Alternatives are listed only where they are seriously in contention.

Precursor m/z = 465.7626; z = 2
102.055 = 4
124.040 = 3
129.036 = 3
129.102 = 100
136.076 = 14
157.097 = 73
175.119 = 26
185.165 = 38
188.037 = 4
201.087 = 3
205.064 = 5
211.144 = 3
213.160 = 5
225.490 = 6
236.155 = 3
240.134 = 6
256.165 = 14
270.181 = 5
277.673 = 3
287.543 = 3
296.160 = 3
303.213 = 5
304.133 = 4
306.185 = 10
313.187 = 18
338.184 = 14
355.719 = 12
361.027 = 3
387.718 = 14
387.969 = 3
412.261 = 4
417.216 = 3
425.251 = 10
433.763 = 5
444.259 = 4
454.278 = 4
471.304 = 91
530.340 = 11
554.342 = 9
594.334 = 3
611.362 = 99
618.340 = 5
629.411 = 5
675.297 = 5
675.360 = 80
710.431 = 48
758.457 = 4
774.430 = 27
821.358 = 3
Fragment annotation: 175.12 = y1 +R | 303.21 = y2 +K | 471.30 = y4 +PA | 236.16 = y4++ | 618.34 = y5 +M[+15.9949] | 675.36 = y6 +G | 338.18 = y6++ | 774.43 = y7 +V | 387.72 = y7++ | 157.10 = b1 +[+43.0058]-L | 256.17 = b2 +V | 313.19 = b3 +G | 454.28 = y4-NH3 | 554.34 = y5-CH4SO | 611.36 = y6-CH4SO | 306.19 = y6-CH4SO++ | 710.43 = y7-CH4SO | 355.72 = y7-CH4SO++ | 129.10 = a1 | 433.76 = parent-CH4SO++ | 205.06 = internal GM[+15.9949] | 304.13 = internal VGM[+15.9949]
Possible identities:
#1 [+43.0058]-LVGM[+15.9949]PAKR (fairly high)
Mods: carbamylation on the N-terminus and oxidation on M4 | Calculated monoisotopic mass: 929.5117 Da | Share of listed intensity explained: 81% | Bonds covered: 6 of 7 | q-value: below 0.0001 | Protein: Stress-70 protein, mitochondrial (Hspa9, P38647) | Location: 100-107 | Taxon: Mus musculus | Stretches of unproven order: P5-A6

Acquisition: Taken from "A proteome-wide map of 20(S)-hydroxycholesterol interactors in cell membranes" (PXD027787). Derived from Mus musculus. Sample details: strain: NIH3T3; material: cell lysate; extract: biotinylated 20(S)-hydroxycholesterol probe pulldown. Digestion: trypsin. These are HCD spectra.